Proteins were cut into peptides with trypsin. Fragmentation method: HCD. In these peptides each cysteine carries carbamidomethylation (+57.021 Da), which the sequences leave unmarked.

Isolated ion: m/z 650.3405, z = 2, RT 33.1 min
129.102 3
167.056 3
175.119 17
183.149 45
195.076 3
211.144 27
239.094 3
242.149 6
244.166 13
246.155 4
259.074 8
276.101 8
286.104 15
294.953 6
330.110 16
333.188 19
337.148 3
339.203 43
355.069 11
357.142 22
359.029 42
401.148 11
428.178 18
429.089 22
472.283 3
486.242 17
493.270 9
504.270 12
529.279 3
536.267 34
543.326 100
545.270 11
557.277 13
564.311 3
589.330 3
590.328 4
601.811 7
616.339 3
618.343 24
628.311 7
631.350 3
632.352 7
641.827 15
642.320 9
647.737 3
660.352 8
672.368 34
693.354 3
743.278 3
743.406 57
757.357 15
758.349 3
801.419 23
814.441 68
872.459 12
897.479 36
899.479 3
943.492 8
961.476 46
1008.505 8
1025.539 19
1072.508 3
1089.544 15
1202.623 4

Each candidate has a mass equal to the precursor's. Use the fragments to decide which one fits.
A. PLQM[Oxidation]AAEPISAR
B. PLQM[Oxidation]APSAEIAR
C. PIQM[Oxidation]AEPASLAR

Choose A, PLQM[Oxidation]AAEPISAR. Series b and y, matched ions: 18 for A, 13 for B and 13 for C.

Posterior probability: 0.99
Fragment matches: 175.119 (y1+) | 246.155 (y2+) | 333.188 (y3+) | 543.326 (y5+) | 672.368 (y6+) | 743.406 (y7+) | 814.441 (y8+) | 961.476 (y9+) | 1089.544 (y10+) | 545.270 (y10++) | 1202.623 (y11+) | 601.811 (y11++) | 211.144 (b2+) | 339.203 (b3+) | 486.242 (b4+) | 557.277 (b5+) | 628.311 (b6+) | 757.357 (b7+) | 897.479 (y9-CH4SO+) | 1025.539 (y10-CH4SO+) | 1072.508 (y10-NH3+) | 536.267 (y10-H2O++) | 564.311 (b6-CH4SO+) | 693.354 (b7-CH4SO+) | 183.149 (a2+) | 529.279 (a5+) | 618.343 (precursor-CH4SO++) | 641.827 (precursor-NH3++) | 242.149 (int LQ) | 276.101 (int QM[Oxidation])